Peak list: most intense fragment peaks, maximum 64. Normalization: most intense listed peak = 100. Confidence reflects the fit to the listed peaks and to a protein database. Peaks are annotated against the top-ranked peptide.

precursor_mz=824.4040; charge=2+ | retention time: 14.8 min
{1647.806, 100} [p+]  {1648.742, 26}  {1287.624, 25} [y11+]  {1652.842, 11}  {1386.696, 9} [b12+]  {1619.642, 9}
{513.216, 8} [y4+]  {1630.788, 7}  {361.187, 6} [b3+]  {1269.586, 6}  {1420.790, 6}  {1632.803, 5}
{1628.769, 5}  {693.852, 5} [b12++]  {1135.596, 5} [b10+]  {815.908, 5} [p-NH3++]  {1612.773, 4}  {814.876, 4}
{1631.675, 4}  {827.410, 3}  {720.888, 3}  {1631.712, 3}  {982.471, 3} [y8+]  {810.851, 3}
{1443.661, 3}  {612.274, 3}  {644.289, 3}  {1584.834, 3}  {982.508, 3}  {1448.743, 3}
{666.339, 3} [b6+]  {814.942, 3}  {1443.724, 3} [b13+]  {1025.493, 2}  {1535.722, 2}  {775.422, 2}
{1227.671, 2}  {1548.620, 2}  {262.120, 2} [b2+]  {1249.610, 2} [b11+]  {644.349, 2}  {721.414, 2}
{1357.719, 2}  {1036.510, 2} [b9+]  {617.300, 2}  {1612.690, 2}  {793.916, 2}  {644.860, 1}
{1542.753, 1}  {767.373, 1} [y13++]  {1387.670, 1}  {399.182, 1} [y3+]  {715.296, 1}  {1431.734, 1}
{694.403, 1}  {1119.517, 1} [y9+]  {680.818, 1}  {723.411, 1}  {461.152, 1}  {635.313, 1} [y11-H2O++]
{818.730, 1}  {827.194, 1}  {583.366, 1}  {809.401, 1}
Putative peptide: NFVPAHEQIVNHGW
Assignment confidence: near certain, 99%
Mods: none; Elemental formula: C76H106N22O20; Precursor mass error: -1.2 ppm; Explained intensity: 54%; Bonds covered: 10 of 13; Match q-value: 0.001; Neutral mass: 1646.793 Da; Termini: one end was not made by the enzyme; Order not shown by the fragments: P4-A5, E7-I9

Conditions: The peptides come from proteins digested with trypsin. Fragmentation: CID; instrument: autoflex.